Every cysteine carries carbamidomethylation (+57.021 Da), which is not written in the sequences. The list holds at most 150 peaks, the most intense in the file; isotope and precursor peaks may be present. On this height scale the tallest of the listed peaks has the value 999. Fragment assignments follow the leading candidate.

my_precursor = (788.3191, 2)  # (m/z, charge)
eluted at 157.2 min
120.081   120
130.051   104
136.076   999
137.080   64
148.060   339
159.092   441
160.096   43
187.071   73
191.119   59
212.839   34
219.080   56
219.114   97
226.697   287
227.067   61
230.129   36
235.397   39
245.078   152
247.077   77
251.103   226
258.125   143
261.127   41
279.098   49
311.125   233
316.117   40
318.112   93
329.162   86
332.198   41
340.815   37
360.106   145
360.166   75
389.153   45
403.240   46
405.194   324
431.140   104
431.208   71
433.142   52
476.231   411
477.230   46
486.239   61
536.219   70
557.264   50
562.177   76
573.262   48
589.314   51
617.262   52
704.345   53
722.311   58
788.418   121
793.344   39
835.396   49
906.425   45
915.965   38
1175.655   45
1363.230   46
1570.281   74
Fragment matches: [(136.076, "imm. Y"), (159.092, "imm. W"), (476.231, "b4"), (148.060, "y1"), (405.194, "b3"), (311.125, "y2"), (251.103, "int. DY-CO"), (245.078, "int. DE"), (360.106, "int. DED"), (258.125, "int. AW"), (120.081, "imm. F"), (130.051, "y1-H2O"), (431.140, "int. ADED"), (219.114, "b2"), (318.112, "int. DMA"), (329.162, "int. AWA"), (247.077, "int. DM"), (187.071, "int. AD"), (137.080, "imm. Y M+1"), (486.239, "int. WAID"), (227.067, "int. DE-H2O"), (191.119, "a2"), (219.080, "int. DM-CO"), (704.345, "b6"), (433.142, "int. DMAD"), (589.314, "b5"), (279.098, "int. DY"), (835.396, "b7"), (477.230, "b4 M+1"), (906.425, "b8"), (160.096, "imm. W M+1"), (316.117, "int. ADE"), (230.129, "int. AW-CO")]
Proposed peptides: {"FAWAIDMADEDYE": "99%"}
Modified residues: none
Calculated mass: 1574.6235 Da
Precursor mass error: +0.1 ppm
Backbone bonds with an ion: 9 of 12
Protein: DNA topoisomerase 1 (TOP1, P11387)
Protein positions: 752-764
Precursor neutral mass: 1574.624 Da

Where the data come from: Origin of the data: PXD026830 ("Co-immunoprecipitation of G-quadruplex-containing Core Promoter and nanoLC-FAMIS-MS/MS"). Derived from Homo sapiens. Sample conditions: strain: HEK293T; material: nuclear extract; extract: pull-down with biotinylated G4-containing core promoter DNA; treatment: vehicle (DMSO). The proteins were cleaved with trypsin. MS2 spectra: HCD, acquired on Orbitrap Exploris 480.